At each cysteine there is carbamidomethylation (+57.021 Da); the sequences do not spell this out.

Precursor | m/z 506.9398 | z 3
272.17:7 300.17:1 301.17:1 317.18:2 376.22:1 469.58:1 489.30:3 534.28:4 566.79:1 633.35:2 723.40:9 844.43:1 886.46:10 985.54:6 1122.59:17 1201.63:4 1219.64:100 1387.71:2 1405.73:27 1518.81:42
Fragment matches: a2 (272.17) | b2 (300.17) | b5²⁺ (317.18) | y3 (376.22) | y4 (489.30) | b4 (534.28) | b5 (633.35) | y6 (723.40) | y7 (886.46) | y8 (985.54) | y9 (1122.59) | y10-H2O (1201.63) | y10 (1219.64) | y11-H2O (1387.71) | y11 (1405.73) | prec (1518.81)
Rank 1: IWPHVYSFLQTK, probability 99%
Elemental formula: C75H107N17O17
Mass error: -3.6 ppm
Explained intensity: 98%
Bonds covered: 8 of 11
From protein: GTP:AMP phosphotransferase AK3, mitochondrial (Ak3, Q9WTP7)
Protein positions: 204-215
Organism: Mus musculus
Precursor neutral mass: 1517.798 Da
Stretches of unproven order: S7-F8, Q10-K12

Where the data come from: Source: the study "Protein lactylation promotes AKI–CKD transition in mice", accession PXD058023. organism=Mus musculus. Conditions of this sample: material: kidney. The proteins had been digested by trypsin. Mass spectrometer: timsTOF Pro. Fragment m/z values are singly charged equivalents where a charge could be assigned, and as recorded otherwise.